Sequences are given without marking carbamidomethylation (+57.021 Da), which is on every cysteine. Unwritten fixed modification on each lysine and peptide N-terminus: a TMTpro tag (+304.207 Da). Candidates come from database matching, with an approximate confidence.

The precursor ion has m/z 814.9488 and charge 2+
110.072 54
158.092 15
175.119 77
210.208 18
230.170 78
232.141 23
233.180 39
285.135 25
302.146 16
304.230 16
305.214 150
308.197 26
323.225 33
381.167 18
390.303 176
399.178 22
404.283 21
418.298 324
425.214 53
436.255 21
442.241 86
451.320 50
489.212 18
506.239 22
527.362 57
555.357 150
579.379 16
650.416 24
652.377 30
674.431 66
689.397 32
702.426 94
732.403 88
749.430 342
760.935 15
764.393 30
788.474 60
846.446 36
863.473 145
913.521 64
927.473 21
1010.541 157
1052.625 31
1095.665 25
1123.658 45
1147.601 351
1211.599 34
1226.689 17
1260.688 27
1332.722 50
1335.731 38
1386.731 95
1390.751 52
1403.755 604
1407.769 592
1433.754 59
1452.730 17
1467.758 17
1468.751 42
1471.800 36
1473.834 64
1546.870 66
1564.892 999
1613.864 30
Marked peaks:
* 110.072 = imm. H
* 158.092 = y(1)-NH3
* 175.119 = y(1)
* 305.214 = intact tag
* 390.303 = a(1)
* 418.298 = b(1)
* 442.241 = y(4)-CH4SO
* 489.212 = y(4)-NH3
* 506.239 = y(4)
* 527.362 = a(2)
* 555.357 = b(2)
* 652.377 = y(6)-CH4SO
* 674.431 = a(3)
* 702.426 = b(3)
* 749.430 = y(7)-CH4SO
* 863.473 = y(8)-CH4SO
* 913.521 = b(5)
* 927.473 = y(8)
* 1010.541 = y(9)-CH4SO
* 1095.665 = a(7)
* 1123.658 = b(7)
* 1147.601 = y(10)-CH4SO
* 1211.599 = y(10)
Candidate: IHFNPPLPSM[Oxidation]R (99%)
Modifications: oxidation on M10
Chemical formula: C68[13C]7H118N18[15N]2O18S
Monoisotopic mass: 1627.8829 Da
Precursor error: +0.1 ppm
Cleavages seen: 6 of 10
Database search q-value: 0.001
Protein: Amine oxidase (LOC103061946, A0A9F2WLM8)
Organism: Python bivittatus
Precursor neutral mass: 1627.883 Da
Residues whose order the peaks leave open: N4-P5, P6-L7, P8-M10

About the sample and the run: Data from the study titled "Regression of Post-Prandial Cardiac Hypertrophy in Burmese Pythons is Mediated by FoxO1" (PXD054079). Sample species: Python bivittatus. Conditions of this sample: material: heart ventricle tissue; mixed: pooled feeding timepoints (TMT multiplex). Proteins were subjected to digestion with trypsin. Acquisition instrument: Q Exactive HF-X. Where isotope peaks gave a fragment's charge, it was converted to its singly charged m/z.